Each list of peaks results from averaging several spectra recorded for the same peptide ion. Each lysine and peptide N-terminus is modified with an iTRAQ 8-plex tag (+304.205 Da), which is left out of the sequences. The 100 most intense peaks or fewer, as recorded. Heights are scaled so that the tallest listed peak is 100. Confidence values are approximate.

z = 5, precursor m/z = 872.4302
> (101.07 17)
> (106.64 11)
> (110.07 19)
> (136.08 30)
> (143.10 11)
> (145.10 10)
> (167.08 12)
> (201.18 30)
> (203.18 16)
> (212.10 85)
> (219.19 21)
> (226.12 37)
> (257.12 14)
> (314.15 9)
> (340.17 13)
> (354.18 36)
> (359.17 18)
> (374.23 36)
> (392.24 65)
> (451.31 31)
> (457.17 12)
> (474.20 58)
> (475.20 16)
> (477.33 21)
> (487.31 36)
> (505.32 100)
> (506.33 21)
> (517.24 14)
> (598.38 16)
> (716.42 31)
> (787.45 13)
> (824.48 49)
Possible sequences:
#1 SIPNAGQEGGFPNFDPQQYVNTMQQVMHNPEFK, weak, 60%
#2 anything else, weak, 40%
Assignments: y1 +K = 451.31 | y2 +F = 598.38 | y4 +PE = 824.48 | b1 +S = 392.24 | b2 +I = 505.32 | b4 +PN = 716.42 | b5 +A = 787.45 | b2-18 = 487.31 | a2 = 477.33 | internal PN = 212.10 | internal PQ = 226.12 | internal QQ = 257.12 | internal PQQ = 354.18 | internal FPN = 359.17 | internal PNFD = 474.20 | internal NTMQ = 475.20 | internal PQQY = 517.24 | immonium Q = 101.07 | immonium H = 110.07 | immonium Y = 136.08 | b2 13C = 506.33

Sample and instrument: organism=Arabidopsis thaliana. Note that fragmentation was by HCD.